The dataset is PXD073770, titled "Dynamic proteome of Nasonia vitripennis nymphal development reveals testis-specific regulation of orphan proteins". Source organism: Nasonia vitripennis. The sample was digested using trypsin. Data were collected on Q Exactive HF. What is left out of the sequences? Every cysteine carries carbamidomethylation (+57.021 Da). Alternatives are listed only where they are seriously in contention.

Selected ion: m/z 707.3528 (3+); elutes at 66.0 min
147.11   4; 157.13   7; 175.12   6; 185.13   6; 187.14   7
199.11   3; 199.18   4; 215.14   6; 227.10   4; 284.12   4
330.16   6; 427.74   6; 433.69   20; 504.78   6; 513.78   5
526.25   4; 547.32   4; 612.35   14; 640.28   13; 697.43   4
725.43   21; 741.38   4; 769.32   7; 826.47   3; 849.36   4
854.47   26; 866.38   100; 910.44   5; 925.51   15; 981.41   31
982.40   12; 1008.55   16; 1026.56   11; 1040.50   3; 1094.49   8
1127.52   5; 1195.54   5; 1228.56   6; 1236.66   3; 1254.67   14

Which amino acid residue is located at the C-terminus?
Arginine [R].

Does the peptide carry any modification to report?
No, none.

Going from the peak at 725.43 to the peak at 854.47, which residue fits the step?
Measured gap 129.04 versus residue mass 129.04: a match to glutamate (E).

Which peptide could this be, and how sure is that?
- AIRDGVIEATLDPENGYMR (confident)

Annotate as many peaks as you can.
175.12: y1; 526.25: y4; 640.28: y5; 769.32: y6; 866.38: y7; 433.69: y7 2+; 981.41: y8; 1094.49: y9; 1195.54: y10; 185.13: b2; 612.35: b6; 725.43: b7; 854.47: b8; 427.74: b8 2+; 925.51: b9; 1026.56: b10; 513.78: b10 2+; 1254.67: b12; 849.36: y7-NH3; 1008.55: b10-H2O; 504.78: b10-H2O 2+; 1236.66: b12-H2O; 157.13: a2; 697.43: a7; 187.14: TL-CO internal; 199.11: PE-CO internal; 215.14: TL internal; 227.10: PE internal; 330.16: TLD internal

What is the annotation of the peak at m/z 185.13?
The signal at m/z 185.13 is annotated b2: the first 2 residues (AI), charge 1+.